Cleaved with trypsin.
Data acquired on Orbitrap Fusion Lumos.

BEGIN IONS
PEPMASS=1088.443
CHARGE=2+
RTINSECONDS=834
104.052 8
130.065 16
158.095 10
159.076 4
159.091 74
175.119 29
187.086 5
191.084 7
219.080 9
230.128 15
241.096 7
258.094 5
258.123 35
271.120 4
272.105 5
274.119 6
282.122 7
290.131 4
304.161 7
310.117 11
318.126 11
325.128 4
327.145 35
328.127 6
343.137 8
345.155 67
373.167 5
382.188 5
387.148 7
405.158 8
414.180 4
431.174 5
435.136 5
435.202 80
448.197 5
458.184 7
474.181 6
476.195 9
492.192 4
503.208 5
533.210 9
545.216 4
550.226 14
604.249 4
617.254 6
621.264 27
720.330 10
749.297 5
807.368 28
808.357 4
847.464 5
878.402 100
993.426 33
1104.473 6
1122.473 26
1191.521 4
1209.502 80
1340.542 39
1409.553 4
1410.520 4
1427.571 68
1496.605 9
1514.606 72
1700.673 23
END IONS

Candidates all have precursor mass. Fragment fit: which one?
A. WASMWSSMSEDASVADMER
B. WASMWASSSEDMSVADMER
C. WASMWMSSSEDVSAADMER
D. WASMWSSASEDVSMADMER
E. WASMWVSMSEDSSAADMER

WASMWSSMSEDASVADMER (A). How many b and y ions does each candidate match? 19 for A, 12 for B, 14 for C, 13 for D and 10 for E.

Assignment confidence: 0.99
Annotated peaks: imm. M = 104.052 | y1-NH3 = 158.095 | internal AS = 159.076 | imm. W = 159.091 | y1 = 175.119 | internal SM-CO = 191.084 | internal SM = 219.080 | a2 = 230.128 | b2 = 258.123 | internal WS = 274.119 | internal MW-CO = 290.131 | y2 = 304.161 | internal MW = 318.126 | b3-H2O = 327.145 | b3 = 345.155 | internal SMW-H2O = 387.148 | internal SMW = 405.158 | y3 = 435.202 | a4 = 448.197 | b4-H2O = 458.184 | b4 = 476.195 | internal SMWS = 492.192 | y4 = 550.226 | y5 = 621.264 | y6 = 720.330 | b6 = 749.297 | y7 = 807.368 | y8 = 878.402 | y9 = 993.426 | y10 = 1122.473 | y11 = 1209.502 | y12 = 1340.542 | y13-H2O = 1409.553 | y13 = 1427.571 | y14-H2O = 1496.605 | y14 = 1514.606 | y15 = 1700.673